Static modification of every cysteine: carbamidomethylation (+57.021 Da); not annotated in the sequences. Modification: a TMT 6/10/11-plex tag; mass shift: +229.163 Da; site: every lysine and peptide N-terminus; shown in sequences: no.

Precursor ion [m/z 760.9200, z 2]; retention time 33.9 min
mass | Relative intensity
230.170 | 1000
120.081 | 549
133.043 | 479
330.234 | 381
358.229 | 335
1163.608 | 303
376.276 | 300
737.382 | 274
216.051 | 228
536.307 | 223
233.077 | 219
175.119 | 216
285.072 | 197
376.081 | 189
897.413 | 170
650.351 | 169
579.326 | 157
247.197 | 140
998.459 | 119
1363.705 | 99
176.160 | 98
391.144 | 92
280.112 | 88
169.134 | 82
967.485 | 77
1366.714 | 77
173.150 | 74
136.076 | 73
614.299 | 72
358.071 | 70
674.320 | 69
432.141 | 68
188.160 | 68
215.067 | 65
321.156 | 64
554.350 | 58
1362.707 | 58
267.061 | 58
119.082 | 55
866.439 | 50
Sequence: QPVTGTEGALYR
Estimated confidence: 90%
Calculated monoisotopic mass: 1519.8197 Da | Share of listed intensity explained: 38% | Backbone bonds with an ion: 5 of 11 | Source protein: LIM and cysteine-rich domains protein 1 (Lmcd1, Q8VEE1) | Position in protein: 142-153 | Residues whose order the peaks leave open: P2-V3, G5-E7, G8-Y11
Fragment annotation:
y1	175.119
y5	579.326
y8	866.439
y9	967.485
y11	1163.608
b1	358.229
b3	554.350
y2-NH3	321.156
a1	330.234
immonium Y	136.076
whole tag	230.170

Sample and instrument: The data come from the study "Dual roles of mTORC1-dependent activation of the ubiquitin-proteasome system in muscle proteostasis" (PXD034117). The biological source of the sample is Mus musculus. Cleavage enzyme: trypsin. MS used: Q Exactive HF.